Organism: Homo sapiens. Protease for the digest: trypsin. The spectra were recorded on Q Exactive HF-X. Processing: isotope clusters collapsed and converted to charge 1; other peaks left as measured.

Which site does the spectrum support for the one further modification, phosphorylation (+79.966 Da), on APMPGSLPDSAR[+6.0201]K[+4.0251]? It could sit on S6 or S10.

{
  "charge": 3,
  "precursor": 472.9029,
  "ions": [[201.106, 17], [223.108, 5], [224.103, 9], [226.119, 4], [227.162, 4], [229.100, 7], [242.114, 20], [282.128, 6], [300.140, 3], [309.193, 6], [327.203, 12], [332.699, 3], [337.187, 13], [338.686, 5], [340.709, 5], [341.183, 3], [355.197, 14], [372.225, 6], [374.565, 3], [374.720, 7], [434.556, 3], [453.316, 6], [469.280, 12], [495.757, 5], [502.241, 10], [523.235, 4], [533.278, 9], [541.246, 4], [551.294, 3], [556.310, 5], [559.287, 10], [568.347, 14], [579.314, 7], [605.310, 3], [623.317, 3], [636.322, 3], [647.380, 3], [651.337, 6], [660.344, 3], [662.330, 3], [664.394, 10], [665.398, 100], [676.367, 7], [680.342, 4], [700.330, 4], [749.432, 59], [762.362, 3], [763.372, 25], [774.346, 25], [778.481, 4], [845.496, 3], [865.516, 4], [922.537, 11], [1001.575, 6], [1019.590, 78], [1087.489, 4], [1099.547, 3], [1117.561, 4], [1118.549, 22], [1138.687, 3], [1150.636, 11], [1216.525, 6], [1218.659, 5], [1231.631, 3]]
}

The site is S10, and the peptide is written APMPGSLPDS[+79.9663]AR[+6.0201]K[+4.0251]. Placement on S10 fits b6 at 541.246, y4 at 551.294 and y6 at 763.372; placement on S6 does not.

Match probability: 99%
Fragment matches: [(201.106, "int PM-CO"), (224.103, "int PGS-H2O"), (227.162, "y4-H3PO4 2+"), (229.100, "int PM"), (242.114, "int PGS"), (282.128, "b3-H2O"), (300.140, "b3"), (355.197, "int PGSL"), (453.316, "y4-H3PO4"), (502.241, "y9-NH3 2+"), (523.235, "b6-H2O"), (533.278, "y4-H2O"), (541.246, "b6"), (551.294, "y4"), (559.287, "y10 2+"), (568.347, "y5-H3PO4"), (636.322, "b7-H2O"), (665.398, "y6-H3PO4"), (763.372, "y6"), (778.481, "y7-H3PO4"), (865.516, "y8-H3PO4"), (922.537, "y9-H3PO4"), (1019.590, "y10-H3PO4"), (1099.547, "y10-H2O"), (1117.561, "y10"), (1150.636, "y11-H3PO4")]